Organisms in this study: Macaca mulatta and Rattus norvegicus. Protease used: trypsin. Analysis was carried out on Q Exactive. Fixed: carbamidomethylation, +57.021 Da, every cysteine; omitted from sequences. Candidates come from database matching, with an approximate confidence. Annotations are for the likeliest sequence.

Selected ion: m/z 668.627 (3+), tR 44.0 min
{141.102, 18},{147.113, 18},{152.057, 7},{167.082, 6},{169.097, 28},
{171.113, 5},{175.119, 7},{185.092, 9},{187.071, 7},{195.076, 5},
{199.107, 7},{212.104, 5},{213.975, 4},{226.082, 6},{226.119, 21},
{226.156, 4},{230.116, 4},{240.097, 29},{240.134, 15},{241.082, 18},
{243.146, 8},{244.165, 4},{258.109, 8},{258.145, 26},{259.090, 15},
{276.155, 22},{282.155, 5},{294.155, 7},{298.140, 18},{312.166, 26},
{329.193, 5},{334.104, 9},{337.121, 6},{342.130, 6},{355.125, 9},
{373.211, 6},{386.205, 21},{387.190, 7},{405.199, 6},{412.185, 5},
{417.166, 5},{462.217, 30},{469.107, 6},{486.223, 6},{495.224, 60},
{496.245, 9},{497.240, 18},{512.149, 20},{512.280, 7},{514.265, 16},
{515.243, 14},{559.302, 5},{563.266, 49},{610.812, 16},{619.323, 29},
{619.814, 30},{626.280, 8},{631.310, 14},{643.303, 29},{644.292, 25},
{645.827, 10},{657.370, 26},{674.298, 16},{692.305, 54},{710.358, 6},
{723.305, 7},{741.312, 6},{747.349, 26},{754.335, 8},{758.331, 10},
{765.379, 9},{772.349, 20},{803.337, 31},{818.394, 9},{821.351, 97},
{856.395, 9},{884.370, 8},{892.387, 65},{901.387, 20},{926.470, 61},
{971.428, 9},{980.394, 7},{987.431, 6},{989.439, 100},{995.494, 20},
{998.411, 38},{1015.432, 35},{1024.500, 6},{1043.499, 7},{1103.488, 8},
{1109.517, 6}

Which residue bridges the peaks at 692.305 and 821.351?
That is a gap of 129.046, so it matches glutamate (E) (residue mass 129.043).

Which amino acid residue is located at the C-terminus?
K = lysine.

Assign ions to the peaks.
147.113 is y(1) +K; 276.155 is y(2) +E; 405.199 is y(3) +E; 462.217 is y(4) +G; 563.266 is y(5) +T; 692.305 is y(6) +E; 821.351 is y(7) +E; 892.387 is y(8) +A; 989.439 is y(9) +P; 495.224 is y(9)++; 1103.488 is y(10) +N; 258.109 is b(2) +[+42.0106]-SQ; 386.205 is b(3) +K; 514.265 is b(4) +Q; 643.303 is b(5) +E; 772.349 is b(6) +E; 901.387 is b(7) +E; 1015.432 is b(8) +N; 258.145 is y(2)-H2O; 387.190 is y(3)-H2O; 674.298 is y(6)-H2O; 803.337 is y(7)-H2O; 971.428 is y(9)-H2O; 486.223 is y(9)-H2O++; 240.097 is b(2)-H2O; 241.082 is b(2)-NH3; 185.092 is b(3)-NH3++; 496.245 is b(4)-H2O; 497.240 is b(4)-NH3; 626.280 is b(5)-NH3; 754.335 is b(6)-H2O; 884.370 is b(7)-NH3; 998.411 is b(8)-NH3; 230.116 is a(2); 987.431 is a(8); 141.102 is internal PA-CO; 169.097 is internal PA; 187.071 is internal GE; 212.104 is internal NP; 259.090 is internal EE; 298.140 is internal PAE; 412.185 is internal ENPA; 515.243 is internal KQEE

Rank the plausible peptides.
[+42.0106]-SQKQEEENPAEETGEEK [99%]

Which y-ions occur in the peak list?
y1, y2, y3, y4, y5, y6, y7, y8, y9 and y10.

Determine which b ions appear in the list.
b2, b3, b4, b5, b6, b7 and b8.